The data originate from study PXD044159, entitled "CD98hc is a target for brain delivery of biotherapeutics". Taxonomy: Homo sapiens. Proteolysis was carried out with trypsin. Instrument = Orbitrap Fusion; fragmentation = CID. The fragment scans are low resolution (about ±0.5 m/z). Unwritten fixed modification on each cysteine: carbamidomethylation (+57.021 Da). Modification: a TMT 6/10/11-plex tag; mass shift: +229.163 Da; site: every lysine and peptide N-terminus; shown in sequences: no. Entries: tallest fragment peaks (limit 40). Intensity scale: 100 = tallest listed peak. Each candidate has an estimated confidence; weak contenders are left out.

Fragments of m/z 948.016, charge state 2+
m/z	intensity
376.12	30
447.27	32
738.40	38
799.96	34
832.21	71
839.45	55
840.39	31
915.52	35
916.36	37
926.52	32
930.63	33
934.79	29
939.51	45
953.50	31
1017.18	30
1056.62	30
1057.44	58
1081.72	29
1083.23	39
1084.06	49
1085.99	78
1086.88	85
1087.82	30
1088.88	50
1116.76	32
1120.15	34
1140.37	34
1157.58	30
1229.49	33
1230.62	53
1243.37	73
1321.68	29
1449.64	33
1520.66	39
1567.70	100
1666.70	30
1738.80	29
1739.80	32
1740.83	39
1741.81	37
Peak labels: 376.12 is y1 | 447.27 is y2 | 738.40 is y4 | 839.45 is y5 | 1229.49 is y9 | 1056.62 is b8 | 1157.58 is b9 | 840.39 is y5 13C
Interpretation: VSSYGGYLTYQAK 0.90
Modifications: only the fixed ones; Monoisotopic mass: 1894.0242 Da; Explained intensity: 17%; Cleavages seen: 5 of 12; Protein match: Laminin subunit alpha-3 (LAMA3, Q16787); Protein positions: 1529-1541; Protein's organism: Homo sapiens; Neutral mass: 1894.017 Da; Order not fixed by the main ion series: V1-Y4, G5-L8, Y10-Q11